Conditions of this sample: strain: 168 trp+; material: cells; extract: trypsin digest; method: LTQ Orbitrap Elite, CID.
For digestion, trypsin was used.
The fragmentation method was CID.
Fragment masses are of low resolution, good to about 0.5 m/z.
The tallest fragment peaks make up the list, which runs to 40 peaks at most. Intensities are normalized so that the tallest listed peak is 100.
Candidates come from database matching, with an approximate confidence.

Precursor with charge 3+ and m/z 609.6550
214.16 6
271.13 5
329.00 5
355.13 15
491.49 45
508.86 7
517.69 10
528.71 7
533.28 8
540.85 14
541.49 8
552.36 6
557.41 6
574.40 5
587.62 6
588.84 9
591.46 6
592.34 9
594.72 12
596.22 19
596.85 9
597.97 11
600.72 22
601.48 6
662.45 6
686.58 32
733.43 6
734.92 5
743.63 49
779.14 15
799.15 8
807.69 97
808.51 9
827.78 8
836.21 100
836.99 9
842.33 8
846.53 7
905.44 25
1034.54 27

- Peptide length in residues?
  16 residues.

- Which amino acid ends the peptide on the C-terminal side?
  R, arginine.

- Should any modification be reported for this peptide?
  Yes, namely carbamidomethylation on the N-terminus.

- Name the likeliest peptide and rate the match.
  (+57.02)-VGGANYQVPVEVRPER (0.85)

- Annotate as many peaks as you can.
  y4	557.41
y8++	491.49
y9++ +V	540.85
y11++ +YQ	686.58
y12++ +N	743.63
y13++ +A	779.14
y14++ +G	807.69
y15++ +G	836.21
b2 +(+57.02)-VG	214.16
b3 +G	271.13
b8	846.53

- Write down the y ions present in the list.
  y4, y8, y9, y11, y12, y13, y14 and y15.

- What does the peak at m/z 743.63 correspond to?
  m/z 743.63 is labelled y12++, which refers to the last 12 residues (NYQVPVEVRPER), charge 2+.

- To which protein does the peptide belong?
  Small ribosomal subunit protein uS7 (rpsG, P21469), residues 80 to 95.

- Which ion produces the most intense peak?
  The peak at m/z 836.21 is the ion y15++, which here means the last 15 residues (GGANYQVPVEVRPER), charge 2+.